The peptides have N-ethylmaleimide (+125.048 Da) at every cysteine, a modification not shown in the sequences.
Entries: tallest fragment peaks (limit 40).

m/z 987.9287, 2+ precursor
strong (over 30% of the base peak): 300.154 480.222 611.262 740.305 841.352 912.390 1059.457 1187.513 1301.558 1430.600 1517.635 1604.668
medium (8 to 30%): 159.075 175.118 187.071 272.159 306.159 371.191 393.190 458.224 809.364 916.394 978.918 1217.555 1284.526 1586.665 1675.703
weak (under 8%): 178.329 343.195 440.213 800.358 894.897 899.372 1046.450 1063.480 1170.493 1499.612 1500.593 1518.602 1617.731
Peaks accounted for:
175.118,y1
306.159,y2
393.190,y3
480.222,y4
611.262,y5
740.305,y6
841.352,y7
912.390,y8
1059.457,y9
1187.513,y10
1301.558,y11
1430.600,y12
1517.635,y13
1604.668,y14
1675.703,y15
894.897,y16(2+)
187.071,b2
300.154,b3
371.191,b4
458.224,b5
916.394,b9
1170.493,y10-NH3
1284.526,y11-NH3
1499.612,y13-H2O
1500.593,y13-NH3
1586.665,y14-H2O
440.213,b5-H2O
899.372,b9-NH3
159.075,a2
272.159,a3
343.195,a4
978.918,parent-H2O(2+)
Best match: GELASSENQFATEMSSMR [0.99]
Chemical formula: C79H127N23O32S2 | Explained intensity: 93% | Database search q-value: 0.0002 | Observed mass: 1973.843 Da | Residues whose order the peaks leave open: G1-E2

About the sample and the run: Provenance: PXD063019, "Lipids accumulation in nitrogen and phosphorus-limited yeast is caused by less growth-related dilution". Organisms in this study: Yarrowia lipolytica and Rhodotorula toruloides. Sample conditions: strain: IFO0880; material: cells; method: label-free data-dependent acquisition, Orbitrap Fusion Lumos. The digestion used trypsin. Precursors were fragmented using HCD.